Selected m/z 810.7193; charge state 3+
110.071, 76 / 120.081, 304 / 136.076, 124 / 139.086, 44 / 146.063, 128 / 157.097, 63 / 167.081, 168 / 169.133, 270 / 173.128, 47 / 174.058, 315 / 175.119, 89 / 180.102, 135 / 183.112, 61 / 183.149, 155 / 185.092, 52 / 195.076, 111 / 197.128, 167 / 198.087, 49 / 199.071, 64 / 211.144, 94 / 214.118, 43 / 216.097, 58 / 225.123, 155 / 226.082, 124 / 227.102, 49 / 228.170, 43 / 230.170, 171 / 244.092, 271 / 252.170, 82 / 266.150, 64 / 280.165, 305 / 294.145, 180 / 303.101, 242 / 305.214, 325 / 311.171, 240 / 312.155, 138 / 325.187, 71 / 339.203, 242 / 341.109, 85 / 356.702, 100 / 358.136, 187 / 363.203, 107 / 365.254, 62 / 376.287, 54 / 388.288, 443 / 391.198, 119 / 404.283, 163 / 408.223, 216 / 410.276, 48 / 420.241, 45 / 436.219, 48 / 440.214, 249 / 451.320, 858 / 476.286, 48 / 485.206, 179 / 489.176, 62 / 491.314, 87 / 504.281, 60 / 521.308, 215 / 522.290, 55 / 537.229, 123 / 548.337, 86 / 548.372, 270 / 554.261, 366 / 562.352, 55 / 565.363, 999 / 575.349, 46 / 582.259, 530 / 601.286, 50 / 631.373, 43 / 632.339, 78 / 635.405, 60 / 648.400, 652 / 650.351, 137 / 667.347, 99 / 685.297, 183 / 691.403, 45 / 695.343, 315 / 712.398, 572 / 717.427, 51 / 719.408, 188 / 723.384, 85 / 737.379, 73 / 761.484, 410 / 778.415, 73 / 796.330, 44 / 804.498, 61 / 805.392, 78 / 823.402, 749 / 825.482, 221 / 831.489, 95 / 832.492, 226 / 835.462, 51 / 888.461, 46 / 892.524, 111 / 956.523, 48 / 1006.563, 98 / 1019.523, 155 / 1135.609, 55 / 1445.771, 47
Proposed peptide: (ac)-MELS(ph)PLQPVNENMLM(ox)NK(tmtpro)
How sure: 99%
Other possibilities: none
Chemical formula: C94[13C]7H170N23[15N]2O35PS3
Intensity explained: 51%
Protein: DNA topoisomerase 2-alpha (Top2a, Q01320)
Measured neutral mass: 2429.136 Da
Residues whose order the peaks leave open: L3-N12
Peak annotations: y1 451.320, y2 565.363, y3 712.398, y3^2+ 356.702, y4 825.482, y5 956.523, b1 174.058, b2 303.101, y2-17 548.337, y3-64 648.400, y4-64 761.484, y5-64 892.524, y6-64 1006.563, y7-64 1135.609, y10-64 1445.771, b4-98 485.206, b5-98 582.259, b6-98 695.343, b7-98 823.402, b9-98 1019.523, a1 146.063, internal PVN 311.171, internal QPV 325.187, internal PLQ 339.203, internal NEN 358.136, internal PVNE 440.214, internal NENM 489.176, internal PVNENM 685.297, intact tag 305.214

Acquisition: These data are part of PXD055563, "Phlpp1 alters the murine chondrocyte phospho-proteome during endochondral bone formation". The sample comes from Mus musculus. Protease: trypsin. Measurements were performed with Orbitrap Fusion Lumos as the instrument.